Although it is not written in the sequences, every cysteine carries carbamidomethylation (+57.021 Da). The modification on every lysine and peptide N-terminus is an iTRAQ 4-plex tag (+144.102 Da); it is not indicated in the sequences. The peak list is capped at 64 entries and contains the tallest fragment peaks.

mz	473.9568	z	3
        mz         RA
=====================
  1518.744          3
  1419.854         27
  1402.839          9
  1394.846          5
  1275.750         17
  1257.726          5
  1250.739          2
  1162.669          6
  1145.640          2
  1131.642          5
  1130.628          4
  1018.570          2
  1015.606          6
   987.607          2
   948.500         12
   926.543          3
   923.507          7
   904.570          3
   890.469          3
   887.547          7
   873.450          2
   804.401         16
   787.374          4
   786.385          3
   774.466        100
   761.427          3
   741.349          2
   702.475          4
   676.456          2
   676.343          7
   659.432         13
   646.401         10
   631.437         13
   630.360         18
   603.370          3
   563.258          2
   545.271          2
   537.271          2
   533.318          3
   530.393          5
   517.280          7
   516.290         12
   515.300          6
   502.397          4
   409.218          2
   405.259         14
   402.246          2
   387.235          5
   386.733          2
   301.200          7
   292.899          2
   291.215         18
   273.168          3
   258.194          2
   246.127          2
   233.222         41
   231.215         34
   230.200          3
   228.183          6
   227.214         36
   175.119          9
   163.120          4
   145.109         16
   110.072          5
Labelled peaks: 291.215 -> y1 +K, 405.259 -> y2 +N, 533.318 -> y3 +Q, 646.401 -> y4 +L, 761.427 -> y5 +D, 890.469 -> y6 +E, 1162.669 -> y7 +K, 258.194 -> b1 +L, 530.393 -> b2 +K, 659.432 -> b3 +E, 774.466 -> b4 +D, 887.547 -> b5 +L, 1015.606 -> b6 +Q, 516.290 -> y3-NH3, 873.450 -> y6-NH3, 1145.640 -> y7-NH3, 230.200 -> a1, 502.397 -> a2, 631.437 -> a3, 987.607 -> a6, 1419.854 -> p, 630.360 -> internal-KEDL, 145.109 -> intact tag
Top candidate: LKEDLQNK, probability 99%
Modified residues: only the fixed ones | Monoisotopic mass: 1418.8458 Da | Error: +1.9 ppm | Explained intensity: 49% | Observed mass: 1418.849 Da | Stretches of unproven order: none

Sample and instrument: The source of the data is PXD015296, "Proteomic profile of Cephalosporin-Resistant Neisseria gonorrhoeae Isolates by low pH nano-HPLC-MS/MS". The sample comes from Neisseria gonorrhoeae. Sample conditions: material: cells; medium: GC agar; time: 20 h growth; extract: whole-cell lysate, tryptic peptides; itraq channels: reference strain ATCC 49226 (114) and three cephalosporin-resistant clinical isolates (115, 116, 117). The protease here was trypsin. The mass spectrometer used for acquisition was Q Exactive.